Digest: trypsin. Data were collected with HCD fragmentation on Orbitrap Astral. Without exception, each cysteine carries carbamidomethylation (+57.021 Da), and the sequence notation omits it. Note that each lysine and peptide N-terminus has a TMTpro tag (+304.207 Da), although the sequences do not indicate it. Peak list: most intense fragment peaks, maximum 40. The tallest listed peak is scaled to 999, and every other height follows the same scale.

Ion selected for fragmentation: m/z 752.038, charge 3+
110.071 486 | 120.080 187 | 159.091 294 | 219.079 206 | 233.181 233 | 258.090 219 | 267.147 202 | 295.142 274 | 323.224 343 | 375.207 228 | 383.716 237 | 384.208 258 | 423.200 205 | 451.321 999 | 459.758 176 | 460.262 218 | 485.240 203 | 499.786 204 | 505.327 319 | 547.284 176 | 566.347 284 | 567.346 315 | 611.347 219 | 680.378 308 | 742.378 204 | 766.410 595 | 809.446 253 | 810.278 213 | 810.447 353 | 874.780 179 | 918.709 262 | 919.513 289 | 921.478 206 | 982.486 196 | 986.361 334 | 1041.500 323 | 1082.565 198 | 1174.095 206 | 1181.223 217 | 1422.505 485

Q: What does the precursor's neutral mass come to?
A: Take the m/z, subtract 1.00728, multiply what remains by 3, and you get 2253.092 Da.

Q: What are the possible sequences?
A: GM[Oxidation]GLSMGSMICGWDK, almost certain

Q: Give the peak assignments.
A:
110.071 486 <?> | 120.080 187 <?> | 159.091 294 <immonium W> | 219.079 206 <?> | 233.181 233 <?> | 258.090 219 <?> | 267.147 202 <?> | 295.142 274 <?> | 323.224 343 <?> | 375.207 228 <?> | 383.716 237 <?> | 384.208 258 <?> | 423.200 205 <?> | 451.321 999 <y1+> | 459.758 176 <?> | 460.262 218 <?> | 485.240 203 <y5++> | 499.786 204 <?> | 505.327 319 <?> | 547.284 176 <?> | 566.347 284 <y2+> | 567.346 315 <?> | 611.347 219 <?> | 680.378 308 <?> | 742.378 204 <?> | 766.410 595 <b5+> | 809.446 253 <y4+> | 810.278 213 <?> | 810.447 353 <?> | 874.780 179 <?> | 918.709 262 <?> | 919.513 289 <?> | 921.478 206 <?> | 982.486 196 <?> | 986.361 334 <?> | 1041.500 323 <b8+> | 1082.565 198 <y6+> | 1174.095 206 <?> | 1181.223 217 <?> | 1422.505 485 <?>

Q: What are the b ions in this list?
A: b5 and b8.

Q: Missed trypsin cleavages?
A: No site was missed.

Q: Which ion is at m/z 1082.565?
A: The peak at m/z 1082.565 comes from y6+, that is, the last 6 residues (ICGWDK), charge 1+.